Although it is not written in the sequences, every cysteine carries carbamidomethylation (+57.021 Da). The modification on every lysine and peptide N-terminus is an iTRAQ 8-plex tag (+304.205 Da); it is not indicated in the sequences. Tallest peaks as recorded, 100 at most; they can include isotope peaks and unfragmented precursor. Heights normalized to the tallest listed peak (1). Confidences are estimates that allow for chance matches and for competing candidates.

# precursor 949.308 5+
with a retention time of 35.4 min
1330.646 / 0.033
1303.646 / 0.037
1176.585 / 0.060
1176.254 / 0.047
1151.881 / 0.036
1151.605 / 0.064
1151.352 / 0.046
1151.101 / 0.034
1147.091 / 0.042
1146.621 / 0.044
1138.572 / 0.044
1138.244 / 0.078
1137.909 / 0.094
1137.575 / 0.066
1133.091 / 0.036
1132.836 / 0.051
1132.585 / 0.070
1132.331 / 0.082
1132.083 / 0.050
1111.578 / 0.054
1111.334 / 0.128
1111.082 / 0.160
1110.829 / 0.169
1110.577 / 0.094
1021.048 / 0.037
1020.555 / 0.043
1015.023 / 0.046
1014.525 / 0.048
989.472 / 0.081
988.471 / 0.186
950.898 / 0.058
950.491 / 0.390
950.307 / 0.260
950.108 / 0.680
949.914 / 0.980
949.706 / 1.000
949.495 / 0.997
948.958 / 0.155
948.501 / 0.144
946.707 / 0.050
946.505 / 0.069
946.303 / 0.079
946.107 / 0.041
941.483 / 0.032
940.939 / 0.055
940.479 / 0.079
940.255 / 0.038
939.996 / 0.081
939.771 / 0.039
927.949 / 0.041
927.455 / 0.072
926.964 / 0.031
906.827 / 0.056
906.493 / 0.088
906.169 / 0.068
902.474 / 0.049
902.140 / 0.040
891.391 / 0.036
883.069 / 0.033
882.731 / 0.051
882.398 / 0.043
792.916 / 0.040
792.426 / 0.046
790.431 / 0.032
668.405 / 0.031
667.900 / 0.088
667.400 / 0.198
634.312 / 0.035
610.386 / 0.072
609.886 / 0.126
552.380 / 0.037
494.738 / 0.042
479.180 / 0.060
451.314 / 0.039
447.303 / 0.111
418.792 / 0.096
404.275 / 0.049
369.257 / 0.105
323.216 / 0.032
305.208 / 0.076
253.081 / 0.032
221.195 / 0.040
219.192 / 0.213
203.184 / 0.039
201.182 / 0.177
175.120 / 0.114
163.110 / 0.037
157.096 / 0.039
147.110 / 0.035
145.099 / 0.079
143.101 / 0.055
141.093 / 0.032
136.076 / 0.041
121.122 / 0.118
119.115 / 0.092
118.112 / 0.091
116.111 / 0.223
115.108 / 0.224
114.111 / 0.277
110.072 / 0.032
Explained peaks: 175.120 is y1 +R, 634.312 is y6, 988.471 is y9 +PQE, 494.738 is y9(2+), 792.426 is y11(2+) +YK, 1020.555 is y15(2+), 906.169 is y18(3+) +KED, 1137.575 is y25(3+), 369.257 is b1(2+) +K, 418.792 is b2(2+) +V, 447.303 is b3(2+) +G, 552.380 is b5(2+) +PI, 609.886 is b6(2+) +D, 136.076 is imm(Y), 114.111 is reporter, 115.108 is reporter, 116.111 is reporter, 118.112 is reporter, 119.115 is reporter, 121.122 is reporter, 610.386 is b6(2+) iso1, 989.472 is y9 iso1, 1021.048 is y15(2+) iso1, 1137.909 is y25(3+) iso1, 1138.244 is y25(3+) iso2, 1138.572 is y25(3+) iso3
Ranked matches: {"KVGPIDNSGYSNADKEDITLEYKPQEGTTAER": "90%"}
Molecular formula: C178[13C]28H333N53[15N]4O69
Calculated monoisotopic mass: 4741.5121 Da
Intensity explained: 23%
Bond coverage: 12 of 31
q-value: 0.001
Precursor neutral mass: 4741.504 Da

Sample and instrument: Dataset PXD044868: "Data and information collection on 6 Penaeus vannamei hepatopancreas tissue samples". The sample under study is from Penaeus vannamei. Peptides were generated by digestion with trypsin. The instrument used was Q Exactive HF.